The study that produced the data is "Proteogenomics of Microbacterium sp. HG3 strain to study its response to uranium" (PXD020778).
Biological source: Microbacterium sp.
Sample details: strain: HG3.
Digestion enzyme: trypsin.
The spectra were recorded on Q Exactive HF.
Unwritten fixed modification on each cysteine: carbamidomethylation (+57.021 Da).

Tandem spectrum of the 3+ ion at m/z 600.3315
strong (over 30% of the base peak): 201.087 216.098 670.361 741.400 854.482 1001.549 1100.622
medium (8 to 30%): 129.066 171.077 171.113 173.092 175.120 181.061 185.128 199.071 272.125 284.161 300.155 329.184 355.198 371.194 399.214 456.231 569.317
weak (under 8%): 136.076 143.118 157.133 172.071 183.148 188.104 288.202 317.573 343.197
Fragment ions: [(175.120, "y1+"), (399.214, "y3+"), (456.231, "y4+"), (569.317, "y5+"), (670.361, "y6+"), (741.400, "y7+"), (854.482, "y8+"), (1001.549, "y9+"), (1100.622, "y10+"), (216.098, "b2+"), (329.184, "b3+"), (199.071, "b2-NH3+"), (188.104, "a2+"), (143.118, "int(AV-CO)"), (157.133, "int(LA-CO)"), (171.113, "int(AV)"), (173.092, "int(AT)"), (185.128, "int(LA)"), (201.087, "int(AE)"), (272.125, "int(AEA)"), (300.155, "int(EAV)"), (343.197, "int(ATLG)"), (371.194, "int(AEAV)")]
Proposed sequence: TNLAEAVVFLATLGSHR (99%)
Mass error: -0.6 ppm; Backbone bonds with an ion: 11 of 16